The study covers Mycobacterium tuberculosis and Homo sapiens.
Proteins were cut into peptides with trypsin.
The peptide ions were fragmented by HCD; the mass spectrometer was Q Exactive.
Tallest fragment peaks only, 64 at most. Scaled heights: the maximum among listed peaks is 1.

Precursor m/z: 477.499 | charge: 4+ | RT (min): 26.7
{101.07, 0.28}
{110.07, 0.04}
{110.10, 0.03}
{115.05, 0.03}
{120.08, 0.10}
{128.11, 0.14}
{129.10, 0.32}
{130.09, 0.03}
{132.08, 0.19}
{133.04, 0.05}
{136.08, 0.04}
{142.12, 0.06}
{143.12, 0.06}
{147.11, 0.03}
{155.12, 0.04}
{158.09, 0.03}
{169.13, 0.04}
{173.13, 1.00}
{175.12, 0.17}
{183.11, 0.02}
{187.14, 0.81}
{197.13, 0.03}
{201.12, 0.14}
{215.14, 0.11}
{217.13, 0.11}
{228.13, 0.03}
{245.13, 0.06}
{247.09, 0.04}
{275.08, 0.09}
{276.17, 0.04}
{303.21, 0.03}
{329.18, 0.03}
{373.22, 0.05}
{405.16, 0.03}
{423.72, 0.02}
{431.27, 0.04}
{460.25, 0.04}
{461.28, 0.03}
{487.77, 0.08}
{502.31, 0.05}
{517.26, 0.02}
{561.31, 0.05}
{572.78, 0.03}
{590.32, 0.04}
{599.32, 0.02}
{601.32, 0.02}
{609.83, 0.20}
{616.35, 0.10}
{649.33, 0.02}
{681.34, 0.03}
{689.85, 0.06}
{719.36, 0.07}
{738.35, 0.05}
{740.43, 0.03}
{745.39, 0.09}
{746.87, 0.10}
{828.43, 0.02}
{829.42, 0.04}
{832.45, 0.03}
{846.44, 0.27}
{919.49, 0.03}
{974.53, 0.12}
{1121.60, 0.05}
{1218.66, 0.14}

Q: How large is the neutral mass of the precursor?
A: The calculation (m/z − 1.00728) × 4 returns 1905.967 Da.

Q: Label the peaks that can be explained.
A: [(101.07, "imm Q"), (120.08, "imm F"), (133.04, "imm C(cam)"), (158.09, "y1-NH3"), (173.13, "a2"), (175.12, "y1"), (183.11, "b2-H2O"), (187.14, "int(TI-CO)"), (197.13, "int(TI-H2O)"), (201.12, "b2"), (215.14, "int(TI)"), (217.13, "int(PF-CO)"), (228.13, "int(IN)"), (245.13, "int(PF)"), (247.09, "int(NC(cam)-CO)"), (275.08, "int(NC(cam))"), (276.17, "int(FK)"), (303.21, "y2"), (329.18, "int(TIN)"), (373.22, "int(PFK)"), (405.16, "int(C(cam)PF)"), (423.72, "y7^2"), (431.27, "y3"), (487.77, "y8^2"), (502.31, "y4"), (561.31, "y9^2"), (599.32, "y5-NH3"), (601.32, "y10-NH3^2"), (609.83, "y10^2"), (616.35, "y5"), (681.34, "y11-NH3^2"), (689.85, "y11^2"), (738.35, "y12-NH3^2"), (745.39, "y6"), (746.87, "y12^2"), (828.43, "y7-H2O"), (829.42, "y7-NH3"), (846.44, "y7"), (974.53, "y8"), (1121.60, "y9"), (1218.66, "y10")]

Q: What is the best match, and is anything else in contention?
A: TVTINC(cam)PFKTENAQKR
Certainty: 99%
Could also be: -

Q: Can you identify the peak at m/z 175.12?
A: Identity of m/z 175.12: y1 - the last residue (R), charge 1+.

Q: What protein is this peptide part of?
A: Polymeric immunoglobulin receptor (PIGR, P01833, Homo sapiens), residues 147 to 162.

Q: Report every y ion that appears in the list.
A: y1, y2, y3, y4, y5, y6, y7, y8, y9, y10, y11 and y12.